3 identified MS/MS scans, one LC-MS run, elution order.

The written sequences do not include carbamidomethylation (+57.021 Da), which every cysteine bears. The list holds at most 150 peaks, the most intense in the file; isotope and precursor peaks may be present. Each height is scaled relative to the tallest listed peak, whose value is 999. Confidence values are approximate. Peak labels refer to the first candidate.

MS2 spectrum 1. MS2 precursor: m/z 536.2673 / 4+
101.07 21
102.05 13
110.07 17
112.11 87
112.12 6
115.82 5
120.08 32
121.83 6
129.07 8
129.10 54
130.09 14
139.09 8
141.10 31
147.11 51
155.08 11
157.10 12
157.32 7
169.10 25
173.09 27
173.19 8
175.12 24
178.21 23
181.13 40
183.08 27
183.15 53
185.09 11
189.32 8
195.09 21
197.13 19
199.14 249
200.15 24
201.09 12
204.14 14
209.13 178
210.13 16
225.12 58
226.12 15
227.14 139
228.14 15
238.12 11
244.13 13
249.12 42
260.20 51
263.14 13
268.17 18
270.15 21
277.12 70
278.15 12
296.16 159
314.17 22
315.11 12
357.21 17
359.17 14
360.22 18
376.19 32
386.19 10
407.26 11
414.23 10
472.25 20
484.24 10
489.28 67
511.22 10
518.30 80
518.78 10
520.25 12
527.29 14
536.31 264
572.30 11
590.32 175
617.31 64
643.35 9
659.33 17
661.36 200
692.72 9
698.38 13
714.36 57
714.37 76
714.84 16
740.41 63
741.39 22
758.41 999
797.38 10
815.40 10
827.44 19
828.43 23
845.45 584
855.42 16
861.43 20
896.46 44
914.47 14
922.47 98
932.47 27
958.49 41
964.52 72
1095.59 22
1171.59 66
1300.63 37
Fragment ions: 147.11 is y1 +K | 204.14 is y2 +G | 360.22 is y4 +GV | 520.25 is y5 +C | 617.31 is y6 +P | 714.36 is y7 +P | 244.13 is b2 +KD | 357.21 is b3 +L | 472.25 is b8 2+ | 1171.59 is b10 +PM | 1300.63 is b11 +E | 714.84 is b12 2+ +Q | 129.10 is y1-H2O | 130.09 is y1-NH3 | 226.12 is b2-H2O | 828.43 is b7-H2O | 101.07 is immonium Q | 102.05 is immonium E | 120.08 is immonium F
Candidate sequences:
#1 KDLFEGRPPMEQPPCGVGK 90%
Elemental formula: C93H148N26O28S2
Calculated mass: 2141.0398 Da

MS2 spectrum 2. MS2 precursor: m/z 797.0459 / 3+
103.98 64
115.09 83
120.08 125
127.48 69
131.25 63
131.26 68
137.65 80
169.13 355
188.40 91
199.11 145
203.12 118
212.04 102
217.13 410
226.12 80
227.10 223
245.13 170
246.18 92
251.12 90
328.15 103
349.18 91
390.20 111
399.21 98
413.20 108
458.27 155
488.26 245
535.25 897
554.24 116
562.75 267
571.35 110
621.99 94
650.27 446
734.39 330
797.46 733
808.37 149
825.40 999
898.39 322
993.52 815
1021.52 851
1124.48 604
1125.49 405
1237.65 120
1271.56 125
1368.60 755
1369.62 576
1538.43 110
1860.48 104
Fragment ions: 349.18 is y3 +SSR | 535.25 is y5 +GE | 650.27 is y6 +D | 898.39 is y8 +TF | 1124.48 is y10 +PE | 562.75 is y10 2+ | 1271.56 is y11 +F | 1368.60 is y12 +P | 825.40 is b7 | 413.20 is b7 2+ | 1021.52 is b9 +PV | 245.13 is y2-NH3 | 808.37 is b7-NH3 | 993.52 is a9 | 199.11 is int PE-CO | 227.10 is int PE | 328.15 is int PET | 120.08 is immonium F
Candidate sequences:
#1 QVRPPSCPVPFPETFDGESSR 90%
Elemental formula: C104H157N29O34S
Calculated mass: 2388.1168 Da

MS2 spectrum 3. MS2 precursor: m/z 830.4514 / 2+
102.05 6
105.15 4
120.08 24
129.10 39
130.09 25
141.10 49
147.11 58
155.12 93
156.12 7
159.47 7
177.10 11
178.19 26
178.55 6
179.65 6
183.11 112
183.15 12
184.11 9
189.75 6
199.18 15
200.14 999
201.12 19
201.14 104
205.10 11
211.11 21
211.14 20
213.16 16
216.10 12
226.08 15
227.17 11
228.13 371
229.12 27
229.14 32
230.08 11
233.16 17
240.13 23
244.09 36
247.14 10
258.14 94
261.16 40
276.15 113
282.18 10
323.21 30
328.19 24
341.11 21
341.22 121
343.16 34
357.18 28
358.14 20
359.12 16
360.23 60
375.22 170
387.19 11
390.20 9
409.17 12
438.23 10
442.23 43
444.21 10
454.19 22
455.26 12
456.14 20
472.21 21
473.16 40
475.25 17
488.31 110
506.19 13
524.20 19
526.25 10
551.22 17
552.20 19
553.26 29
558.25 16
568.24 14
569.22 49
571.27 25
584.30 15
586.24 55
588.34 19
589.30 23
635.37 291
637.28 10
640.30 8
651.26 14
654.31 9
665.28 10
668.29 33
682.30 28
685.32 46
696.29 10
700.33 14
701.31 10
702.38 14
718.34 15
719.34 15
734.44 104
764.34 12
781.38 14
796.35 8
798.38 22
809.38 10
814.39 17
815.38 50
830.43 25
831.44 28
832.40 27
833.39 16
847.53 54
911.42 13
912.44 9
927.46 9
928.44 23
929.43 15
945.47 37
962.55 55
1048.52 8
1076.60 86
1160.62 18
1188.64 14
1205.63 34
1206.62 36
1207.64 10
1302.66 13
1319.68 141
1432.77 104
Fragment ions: 147.11 is y1 +K | 276.15 is y2 +E | 375.22 is y3 +V | 488.31 is y4 +I | 635.37 is y5 +F | 734.44 is y6 +V | 847.53 is y7 +I | 962.55 is y8 +D | 1076.60 is y9 +N | 1205.63 is y10 +E | 1319.68 is y11 +N | 1432.77 is y12 +L | 228.13 is b2 +NI | 341.22 is b3 +L | 455.26 is b4 +N | 584.30 is b5 +E | 129.10 is y1-H2O | 130.09 is y1-NH3 | 258.14 is y2-H2O | 1302.66 is y11-NH3 | 211.11 is b2-NH3 | 323.21 is b3-H2O | 438.23 is b4-NH3 | 796.35 is b7-NH3 | 200.14 is a2 | 199.18 is int IL-CO | 201.12 is int DI-CO | 213.16 is int IV | 216.10 is int NE-CO | 226.08 is int NE-H2O | 227.17 is int IL | 229.12 is int DI | 230.08 is int ND | 233.16 is int FI-CO | 244.09 is int NE | 247.14 is int VF | 261.16 is int FI | 328.19 is int DIV | 341.11 is int END-H2O | 343.16 is int NDI | 357.18 is int LNE | 358.14 is int NEN | 359.12 is int END | 360.23 is int IVF | 442.23 is int NDIV | 472.21 is int ENDI | 473.16 is int NEND | 475.25 is int DIVF | 102.05 is immonium E | 120.08 is immonium F | 201.14 is a2 isotope
Candidate sequences:
#1 NILNENDIVFIVEK 99%
Elemental formula: C75H122N18O24
Calculated mass: 1658.8879 Da

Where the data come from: The proteins had been digested by trypsin. The instrument in this experiment was Orbitrap Fusion Lumos.